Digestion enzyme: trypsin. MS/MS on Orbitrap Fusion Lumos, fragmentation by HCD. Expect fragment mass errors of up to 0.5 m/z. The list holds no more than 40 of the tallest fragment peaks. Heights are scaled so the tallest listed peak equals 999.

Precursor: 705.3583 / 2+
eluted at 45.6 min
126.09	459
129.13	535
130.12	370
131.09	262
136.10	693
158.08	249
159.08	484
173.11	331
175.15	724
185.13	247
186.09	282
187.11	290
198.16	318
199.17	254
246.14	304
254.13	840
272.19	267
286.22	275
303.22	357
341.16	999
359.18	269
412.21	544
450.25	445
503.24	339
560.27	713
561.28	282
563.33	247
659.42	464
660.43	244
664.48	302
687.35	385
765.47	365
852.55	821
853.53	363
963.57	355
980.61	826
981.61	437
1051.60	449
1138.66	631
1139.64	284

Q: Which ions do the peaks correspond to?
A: 175.15 y1+, 303.22 y2+, 450.25 y3+, 563.33 y4+, 664.48 y5+, 765.47 y6+, 852.55 y7+, 980.61 y8+, 1051.60 y9+, 1138.66 y10+, 272.19 b2+, 359.18 b3+, 158.08 y1-NH3+, 286.22 y2-NH3+, 254.13 b2-H2O+, 341.16 b3-H2O+, 412.21 b4-H2O+, 853.53 y7+ isotope, 981.61 y8+ isotope, 1139.64 y10+ isotope

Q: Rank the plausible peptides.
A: (+42.01)-TQSAQSTTLFQR
Estimated probability: 99%
Competing matches: none found

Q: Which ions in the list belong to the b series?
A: b2 and b3.

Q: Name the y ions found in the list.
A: y1, y2, y3, y4, y5, y6, y7, y8, y9 and y10.